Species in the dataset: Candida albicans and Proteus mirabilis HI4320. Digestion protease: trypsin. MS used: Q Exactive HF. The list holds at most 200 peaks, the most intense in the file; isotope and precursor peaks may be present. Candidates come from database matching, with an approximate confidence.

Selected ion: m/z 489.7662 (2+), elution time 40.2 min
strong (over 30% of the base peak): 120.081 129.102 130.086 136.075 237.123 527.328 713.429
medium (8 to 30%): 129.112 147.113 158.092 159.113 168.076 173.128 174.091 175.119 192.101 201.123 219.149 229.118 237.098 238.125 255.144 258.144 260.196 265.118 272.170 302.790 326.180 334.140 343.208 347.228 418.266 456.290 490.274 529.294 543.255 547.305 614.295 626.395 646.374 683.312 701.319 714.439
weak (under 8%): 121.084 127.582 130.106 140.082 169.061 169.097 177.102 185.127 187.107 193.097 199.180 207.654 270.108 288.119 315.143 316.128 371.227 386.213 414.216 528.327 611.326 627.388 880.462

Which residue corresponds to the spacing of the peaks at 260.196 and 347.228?
The spacing of 87.032 matches serine (S), whose residue mass is 87.032.

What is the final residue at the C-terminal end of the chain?
Lysine (K)

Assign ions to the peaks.
147.113	y1+ +K
260.196	y2+ +L
347.228	y3+ +S
418.266	y4+ +A
547.305	y5+ +E
646.374	y6+ +V
129.102	y1-H2O+
130.086	y1-NH3+
201.123	y4-NH3++
529.294	y5-H2O+
168.076	b2-H2O+
169.061	b2-NH3+
315.143	b3-H2O+
316.128	b3-NH3+
414.216	b4-H2O+
543.255	b5-H2O+
614.295	b6-H2O+
701.319	b7-H2O+
158.092	a2+
270.108	int EAS-H2O
288.119	int EAS
120.081	imm(F)
121.084	imm(F) isotope
130.106	y1-H2O+ isotope

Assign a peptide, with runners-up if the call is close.
#1 QGFVEASLK | high

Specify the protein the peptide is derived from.
Glutamine--tRNA ligase (glnS, B4EV71, Proteus mirabilis), residues 501 to 509.